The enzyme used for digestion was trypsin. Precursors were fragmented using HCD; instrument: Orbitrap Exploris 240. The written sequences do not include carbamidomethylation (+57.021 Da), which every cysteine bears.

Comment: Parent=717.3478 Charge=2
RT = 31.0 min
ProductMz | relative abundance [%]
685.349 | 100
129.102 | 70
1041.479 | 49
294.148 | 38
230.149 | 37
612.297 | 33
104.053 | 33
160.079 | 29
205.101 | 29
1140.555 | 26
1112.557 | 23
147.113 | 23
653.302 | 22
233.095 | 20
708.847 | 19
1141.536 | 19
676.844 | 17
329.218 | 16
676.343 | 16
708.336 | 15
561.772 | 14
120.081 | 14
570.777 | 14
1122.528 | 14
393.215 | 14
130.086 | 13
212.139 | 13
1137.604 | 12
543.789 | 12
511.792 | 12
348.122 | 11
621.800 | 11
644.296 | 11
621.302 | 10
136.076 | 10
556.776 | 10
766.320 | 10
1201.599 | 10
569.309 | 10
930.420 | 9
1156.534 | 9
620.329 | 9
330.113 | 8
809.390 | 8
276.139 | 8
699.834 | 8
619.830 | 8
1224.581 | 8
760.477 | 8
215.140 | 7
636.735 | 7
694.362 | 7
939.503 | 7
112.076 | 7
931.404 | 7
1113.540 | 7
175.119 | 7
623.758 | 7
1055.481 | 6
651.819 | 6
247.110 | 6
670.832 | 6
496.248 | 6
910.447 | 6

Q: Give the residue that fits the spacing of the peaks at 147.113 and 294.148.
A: Observed difference: 147.035. Matching residue: methionine (M) with oxidation. Residue mass: 147.035.

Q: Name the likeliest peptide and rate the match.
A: MTDFDRFKVM[+15.9949]K
Posterior probability: 99%

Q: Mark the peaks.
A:
| m/z | ion |
|---|---|
| 104.053 | Imm-M |
| 120.081 | Imm-F |
| 129.102 | y1-H2O |
| 130.086 | y1-NH3 |
| 147.113 | y1 |
| 205.101 | a2 |
| 230.149 | y2-CH4SO |
| 233.095 | b2 |
| 276.139 | y2-H2O |
| 294.148 | y2 |
| 329.218 | y3-CH4SO |
| 330.113 | b3-H2O |
| 348.122 | b3 |
| 393.215 | y3 |
| 511.792 | y8-CH4SO(2+) |
| 543.789 | y8(2+) |
| 561.772 | b9-H2O(2+) |
| 570.777 | b9(2+) |
| 619.830 | y10-CH4SO(2+) |
| 620.329 | y10-CH4SO(2+)+i |
| 644.296 | b10(2+) |
| 651.819 | y10(2+) |
| 685.349 | precursor-CH4SO(2+) |
| 708.336 | precursor-H2O(2+) |
| 760.477 | y6-CH4SO |
| 766.320 | b6 |
| 939.503 | y7 |
| 1041.479 | b8 |
| 1112.557 | a9 |
| 1122.528 | b9-H2O |
| 1137.604 | y9-CH4SO |
| 1140.555 | b9 |
| 1201.599 | y9 |

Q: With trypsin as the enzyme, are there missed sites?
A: The sequence shows 2: after R6 and K8.

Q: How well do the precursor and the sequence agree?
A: Error in ppm: -2.3 (calculated m/z 717.3494).

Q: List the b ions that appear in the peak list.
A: b2, b3, b6, b8, b9 and b10.